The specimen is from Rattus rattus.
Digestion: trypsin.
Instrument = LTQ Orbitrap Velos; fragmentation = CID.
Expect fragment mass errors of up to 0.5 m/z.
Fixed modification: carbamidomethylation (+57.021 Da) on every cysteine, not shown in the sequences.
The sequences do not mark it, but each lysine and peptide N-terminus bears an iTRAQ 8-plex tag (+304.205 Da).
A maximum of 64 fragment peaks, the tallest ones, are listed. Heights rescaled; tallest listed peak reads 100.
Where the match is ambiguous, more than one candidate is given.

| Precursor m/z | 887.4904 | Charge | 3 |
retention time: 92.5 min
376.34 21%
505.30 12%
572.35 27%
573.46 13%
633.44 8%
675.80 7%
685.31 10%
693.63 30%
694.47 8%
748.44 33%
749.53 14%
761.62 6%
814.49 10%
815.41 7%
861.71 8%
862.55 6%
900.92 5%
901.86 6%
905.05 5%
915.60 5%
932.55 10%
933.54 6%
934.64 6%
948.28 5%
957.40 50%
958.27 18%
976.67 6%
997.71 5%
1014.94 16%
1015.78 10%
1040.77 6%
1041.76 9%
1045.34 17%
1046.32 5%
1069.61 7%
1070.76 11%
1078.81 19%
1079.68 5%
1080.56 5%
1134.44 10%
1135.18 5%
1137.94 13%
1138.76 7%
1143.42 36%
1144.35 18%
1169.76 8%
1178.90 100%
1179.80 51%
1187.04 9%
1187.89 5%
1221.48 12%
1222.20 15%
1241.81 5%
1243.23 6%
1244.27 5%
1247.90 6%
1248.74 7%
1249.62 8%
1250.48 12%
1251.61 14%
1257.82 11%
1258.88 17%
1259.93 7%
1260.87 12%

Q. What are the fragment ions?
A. y(5) 572.35 | y(7) +LE 814.49 | y(11) 1257.82 | y(12)^2+ +Q 693.63 | y(17)^2+ 957.40 | y(18)^2+ +D 1014.94 | y(19)^2+ +Q 1078.81 | y(20)^2+ +E 1143.42 | b(1) +A 376.34 | b(2) +E 505.30 | b(3) +Q 633.44 | b(4) +D 748.44 | b(6) +IA 932.55 | b(16)^2+ 1045.34 | b(18)^2+ +GQ 1137.94 | b(19)^2+ +V 1187.04 | y(19)-H2O^2+ 1069.61 | y(5) iso1 573.46 | b(4) iso1 749.53 | y(7) iso1 815.41 | b(6) iso1 933.54

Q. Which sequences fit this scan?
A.
- AEQDIATLEQSISRLEGQVLR	99%

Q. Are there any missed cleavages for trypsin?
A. The peptide has 1, after R14.

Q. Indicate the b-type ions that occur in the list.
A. b1, b2, b3, b4, b6, b16, b18 and b19.

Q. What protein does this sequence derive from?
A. Leucine-rich repeat flightless-interacting protein 2 (Lrrfip2, Q4V7E8, Rattus norvegicus), residues 356 to 376.

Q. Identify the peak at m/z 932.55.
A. You are looking at b(6) at m/z 932.55, which corresponds to the first 6 residues (AEQDIA), charge 1+.